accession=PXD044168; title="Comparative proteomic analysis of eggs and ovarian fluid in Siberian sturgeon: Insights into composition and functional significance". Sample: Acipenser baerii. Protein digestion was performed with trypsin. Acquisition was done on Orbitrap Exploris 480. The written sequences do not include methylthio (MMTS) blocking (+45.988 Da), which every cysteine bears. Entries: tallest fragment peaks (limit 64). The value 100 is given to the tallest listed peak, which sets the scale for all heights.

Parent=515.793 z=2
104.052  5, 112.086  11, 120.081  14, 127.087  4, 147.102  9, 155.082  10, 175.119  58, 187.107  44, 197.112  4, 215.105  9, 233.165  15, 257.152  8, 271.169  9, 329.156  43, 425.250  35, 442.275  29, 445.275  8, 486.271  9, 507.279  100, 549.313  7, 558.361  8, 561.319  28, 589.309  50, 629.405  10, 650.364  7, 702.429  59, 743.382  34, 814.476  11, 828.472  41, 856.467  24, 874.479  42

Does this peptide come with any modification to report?
Yep: deamidation on N3.

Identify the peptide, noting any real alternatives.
{"RGN[+0.9840]FIPGLR": "high, 99%"}

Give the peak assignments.
112.09,R-NH3 immonium
120.08,F immonium
127.09,PG-CO internal
155.08,PG internal
175.12,y1
329.16,b3
425.25,y4-NH3
442.28,y4
507.28,parent-NH3^2+
589.31,b5
702.43,y6
743.38,b7
828.47,a8
856.47,b8
874.48,y8

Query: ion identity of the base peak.
m/z 507.279 corresponds to parent-NH3^2+, i.e. the whole peptide after loss of ammonia.

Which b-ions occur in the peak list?
b3, b5, b7 and b8.

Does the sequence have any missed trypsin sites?
1, on the C-terminal side of R1.